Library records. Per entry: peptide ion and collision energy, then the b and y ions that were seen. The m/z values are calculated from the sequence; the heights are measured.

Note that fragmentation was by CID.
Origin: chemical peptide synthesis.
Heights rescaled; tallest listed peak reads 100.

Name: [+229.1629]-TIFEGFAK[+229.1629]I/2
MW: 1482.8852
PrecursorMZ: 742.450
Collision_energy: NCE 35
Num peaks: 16
331.218 25 b1
444.302 33 b2
489.360 19 y2
560.397 21 y3
577.345 5 y8^2
591.370 23 b3
676.903 100 b8^2
707.465 12 y4
720.413 75 b4
764.487 64 y5
777.434 14 b5
893.529 29 y6
924.503 17 b6
995.540 14 b7
1040.598 57 y7
1153.682 25 y8

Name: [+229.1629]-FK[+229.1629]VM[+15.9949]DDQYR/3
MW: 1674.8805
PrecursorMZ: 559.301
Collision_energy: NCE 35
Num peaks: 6
466.241 100 y3
548.317 40 b5^2
581.268 80 y4
605.831 100 b6^2
669.860 20 b7^2
751.392 20 b8^2

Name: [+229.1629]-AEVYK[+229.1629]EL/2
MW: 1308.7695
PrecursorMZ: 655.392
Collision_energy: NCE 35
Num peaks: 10
301.207 12 b1
430.250 37 b2
525.323 32 b5^2
529.318 21 b3
589.845 100 b6^2
618.402 13 y3
692.382 10 b4
781.466 28 y4
880.534 34 y5
1009.577 20 y6

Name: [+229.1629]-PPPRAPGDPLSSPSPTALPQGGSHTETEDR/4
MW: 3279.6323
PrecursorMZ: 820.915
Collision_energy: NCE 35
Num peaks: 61
290.146 3 y2
339.218 1 b4^2
444.196 1 y7^2
487.712 1 y8^2
509.288 100 b8^2
520.236 3 y4
521.328 2 b3
544.734 3 y10^2
565.936 1 y16^3
594.947 1 y17^3
614.356 7 b10^2
627.298 2 y18^3
649.279 5 y5
657.289 51 y12^2
677.430 3 b4
685.319 2 y20^3
701.388 15 b12^2
713.831 9 y13^2
723.014 1 y21^3
748.467 3 b5
749.350 6 y14^2
750.326 6 y6
755.365 4 y22^3
793.430 27 b14^2
793.707 27 y23^3
799.874 38 y15^2
812.714 5 y24^3
841.957 3 b15^2
845.065 3 y25^3
848.400 3 y16^2
868.744 1 y26^3
878.128 2 b25^3
887.385 5 y7
891.916 1 y17^2
892.481 4 b16^2
902.541 1 b7
921.142 6 b26^3
927.999 28 b17^2
940.443 3 y18^2
953.129 4 y28^3
954.824 2 b27^3
974.417 3 y8
983.959 2 y19^2
984.541 26 b18^2
985.479 33 y29^3
997.839 11 b28^3
1017.568 12 b8
1027.475 2 y20^2
1031.439 4 y9
1036.181 14 b29^3
1088.460 7 y10
1097.097 4 b20^2
1114.621 2 b9
1125.608 2 b21^2
1132.543 46 y22^2
1190.057 1 y23^2
1216.519 1 y11
1313.572 34 y12
1314.737 17 b11
1401.769 1 b12
1426.656 2 y13

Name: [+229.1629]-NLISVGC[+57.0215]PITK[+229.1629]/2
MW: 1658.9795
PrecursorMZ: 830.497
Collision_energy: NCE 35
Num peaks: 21
344.213 38 b1
376.276 22 y1
457.297 60 b2
477.323 34 y2
570.381 65 b3
590.407 3 y3
657.413 47 b4
658.894 10 y10^2
687.460 80 y4
756.482 30 b5
813.503 18 b6
847.491 19 y5
904.512 100 y6
973.534 39 b7
1003.581 29 y7
1070.587 2 b8
1090.613 95 y8
1183.671 13 b9
1203.697 33 y9
1284.718 10 b10
1316.781 11 y10

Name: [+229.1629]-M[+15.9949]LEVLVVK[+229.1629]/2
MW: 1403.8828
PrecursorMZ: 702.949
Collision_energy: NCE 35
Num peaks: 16
344.252 1 y4^2
376.276 97 y1
377.206 39 b1
458.307 2 y6^2
475.344 100 y2
490.290 19 b2
574.413 76 y3
619.332 54 b3
687.497 75 y4
718.401 37 b4
786.565 74 y5
831.485 47 b5
915.608 38 y6
930.553 61 b6
1028.692 63 y7
1029.622 64 b7

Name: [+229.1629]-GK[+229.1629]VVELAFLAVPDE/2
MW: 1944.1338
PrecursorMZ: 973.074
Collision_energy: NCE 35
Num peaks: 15
360.140 4 y3
459.209 1 y4
578.379 16 b7^2
651.913 31 b8^2
708.455 56 b9^2
743.518 100 b3
793.508 77 b11^2
842.586 2 b4
899.548 5 b13^2
1084.713 1 b6
1155.750 3 b7
1302.819 2 b8
1415.903 2 b9
1486.940 4 b10
1586.008 8 b11

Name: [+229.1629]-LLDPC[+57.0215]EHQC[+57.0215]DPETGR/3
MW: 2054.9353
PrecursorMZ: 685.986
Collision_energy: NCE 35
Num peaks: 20
333.188 6 y3
343.254 2 b1
456.338 2 b2
547.779 6 b7^2
550.233 5 y9^2
559.283 67 y5
571.365 93 b3
611.808 11 b8^2
674.310 2 y6
691.823 1 b9^2
694.770 1 y11^2
743.296 100 y12^2
749.337 69 b10^2
828.449 2 b5
834.341 9 y7
862.385 6 b12^2
957.491 7 b6
962.400 7 y8
1094.550 2 b7
1099.458 2 y9

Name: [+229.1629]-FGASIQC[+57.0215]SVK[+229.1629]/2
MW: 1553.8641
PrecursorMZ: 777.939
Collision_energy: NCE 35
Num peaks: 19
376.276 95 y1
377.239 46 b1
434.260 43 b2
475.344 26 y2
505.297 66 b3
561.313 3 y8^2
562.376 54 y3
592.329 73 b4
705.413 76 b5
722.407 79 y4
833.472 87 b6
850.465 81 y5
963.549 44 y6
993.503 34 b7
1050.582 91 y7
1080.535 34 b8
1121.619 20 y8
1178.640 97 y9
1179.603 100 b9

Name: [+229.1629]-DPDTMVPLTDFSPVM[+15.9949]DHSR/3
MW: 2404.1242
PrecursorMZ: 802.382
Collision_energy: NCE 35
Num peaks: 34
262.151 1 y2
345.197 4 b1
380.674 2 y6^2
399.210 6 y3
429.200 10 y7^2
442.250 1 b2
472.716 3 y8^2
514.237 4 y4
546.251 12 y9^2
557.277 7 b3
603.764 2 y10^2
654.288 9 y11^2
658.325 8 b4
661.272 11 y5
710.830 1 y12^2
759.356 64 y13^2
760.341 28 y6
789.365 23 b5
857.393 35 y7
874.411 1 y15^2
888.433 100 b6
924.935 2 y16^2
944.425 20 y8
1072.498 3 b17^2
1091.494 8 y9
1098.570 6 b8
1199.618 2 b9
1206.521 7 y10
1307.568 5 y11
1314.645 5 b10
1420.653 1 y12
1461.713 2 b11
1517.705 5 y13
1548.745 2 b12

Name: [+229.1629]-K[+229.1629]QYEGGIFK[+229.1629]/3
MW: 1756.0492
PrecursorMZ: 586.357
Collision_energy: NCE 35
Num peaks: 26
294.218 10 b1^2
347.228 1 y4^2
358.247 18 b2^2
376.276 19 y1
439.779 29 b3^2
440.260 9 y6^2
504.300 100 b4^2
521.792 25 y7^2
523.344 49 y2
532.811 30 b5^2
561.321 58 b6^2
617.863 33 b7^2
636.428 11 y3
691.398 27 b8^2
693.450 16 y4
715.487 5 b2
750.471 53 y5
878.550 3 b3
879.514 18 y6
1007.593 3 b4
1042.577 7 y7
1064.614 2 b5
1121.635 2 b6
1170.636 2 y8
1234.720 4 b7
1381.788 2 b8

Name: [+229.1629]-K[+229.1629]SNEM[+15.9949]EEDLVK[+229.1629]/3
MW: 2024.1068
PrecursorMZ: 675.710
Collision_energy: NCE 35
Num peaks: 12
376.276 80 y1
459.276 60 b4^2
475.344 60 y2
588.428 100 y3
597.315 40 b6^2
661.837 40 b7^2
703.455 40 y4
719.350 80 b8^2
719.850 80 y10^2
775.892 80 b9^2
825.426 40 b10^2
832.498 20 y5

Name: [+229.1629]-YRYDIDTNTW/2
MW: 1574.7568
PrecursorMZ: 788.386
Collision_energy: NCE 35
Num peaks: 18
306.145 3 y2
393.234 2 b1
470.758 4 b5^2
521.235 1 y4
528.272 100 b6^2
549.335 3 b2
578.795 5 b7^2
636.262 19 y5
686.341 30 b9^2
712.398 2 b3
749.346 6 y6
827.425 25 b4
940.509 5 b5
1055.536 17 b6
1156.584 3 b7
1183.538 1 y9
1270.627 7 b8
1371.674 3 b9

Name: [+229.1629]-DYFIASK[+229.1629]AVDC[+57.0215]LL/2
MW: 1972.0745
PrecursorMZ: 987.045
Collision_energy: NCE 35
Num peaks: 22
345.197 5 b1
508.260 5 b2
642.374 8 b7^2
655.329 12 b3
677.892 11 b8^2
727.426 18 b9^2
768.413 10 b4
784.940 100 b10^2
839.450 9 b5
864.955 34 b11^2
921.497 33 b12^2
926.482 3 b6
1047.607 3 y7
1134.639 8 y8
1205.676 11 y9
1283.740 2 b7
1318.760 5 y10
1354.777 2 b8
1453.846 2 b9
1465.829 3 y11
1568.872 1 b10
1628.892 4 y12